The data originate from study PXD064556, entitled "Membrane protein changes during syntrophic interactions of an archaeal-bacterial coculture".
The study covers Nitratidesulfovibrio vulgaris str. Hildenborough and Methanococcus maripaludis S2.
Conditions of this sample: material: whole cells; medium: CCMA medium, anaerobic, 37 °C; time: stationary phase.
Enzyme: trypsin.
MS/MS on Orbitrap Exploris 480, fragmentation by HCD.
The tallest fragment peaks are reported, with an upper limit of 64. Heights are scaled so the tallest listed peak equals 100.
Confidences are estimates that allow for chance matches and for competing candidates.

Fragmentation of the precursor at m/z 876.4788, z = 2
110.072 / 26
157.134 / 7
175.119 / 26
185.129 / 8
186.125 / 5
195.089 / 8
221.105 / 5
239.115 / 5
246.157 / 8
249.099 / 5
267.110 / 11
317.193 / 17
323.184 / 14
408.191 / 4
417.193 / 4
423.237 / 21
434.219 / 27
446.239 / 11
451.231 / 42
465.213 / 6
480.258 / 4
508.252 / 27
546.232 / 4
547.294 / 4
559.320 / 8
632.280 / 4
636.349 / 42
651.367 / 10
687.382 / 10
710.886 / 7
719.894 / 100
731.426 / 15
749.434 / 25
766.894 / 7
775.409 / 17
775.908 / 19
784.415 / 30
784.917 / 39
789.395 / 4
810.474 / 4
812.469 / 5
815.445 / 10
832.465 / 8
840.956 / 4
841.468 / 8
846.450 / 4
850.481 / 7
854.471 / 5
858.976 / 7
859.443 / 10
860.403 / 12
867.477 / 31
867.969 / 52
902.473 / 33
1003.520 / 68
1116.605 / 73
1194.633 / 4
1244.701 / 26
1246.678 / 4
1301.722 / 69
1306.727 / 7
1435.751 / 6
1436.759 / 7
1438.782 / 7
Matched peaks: [(110.072, "immonium H"), (157.134, "a2"), (175.119, "y1"), (185.129, "b2"), (186.125, "internal GK"), (195.089, "internal HG"), (239.115, "internal EH-CO"), (246.157, "y2"), (249.099, "internal EH-H2O"), (267.110, "internal EH"), (317.193, "y3"), (323.184, "internal HGK"), (423.237, "a4"), (446.239, "y4"), (451.231, "b4"), (480.258, "a5"), (508.252, "b5"), (559.320, "y5"), (636.349, "b6"), (651.367, "y12++"), (687.382, "y6"), (710.886, "y13-H2O++"), (719.894, "y13++"), (731.426, "b7-H2O"), (749.434, "b7"), (775.409, "y14-H2O++"), (775.908, "y14-NH3++"), (784.415, "y14++"), (784.917, "y14++ iso1"), (815.445, "y7"), (832.465, "b8-H2O"), (840.956, "y15++"), (850.481, "b8"), (867.477, "prec-H2O++"), (867.969, "prec-NH3++"), (902.473, "y8"), (1003.520, "y9"), (1116.605, "y10"), (1244.701, "y11"), (1301.722, "y12"), (1306.727, "b12"), (1435.751, "b13"), (1436.759, "b13 iso1"), (1438.782, "y13")]
Suggested sequence: AIEHGKLTSQQIEAAR
Probability correct: 99%
Alternatives: nothing close
Error: +6.0 ppm
Matched intensity: 88%
Cleavages seen: 15 of 15
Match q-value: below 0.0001
Neutral mass: 1750.943 Da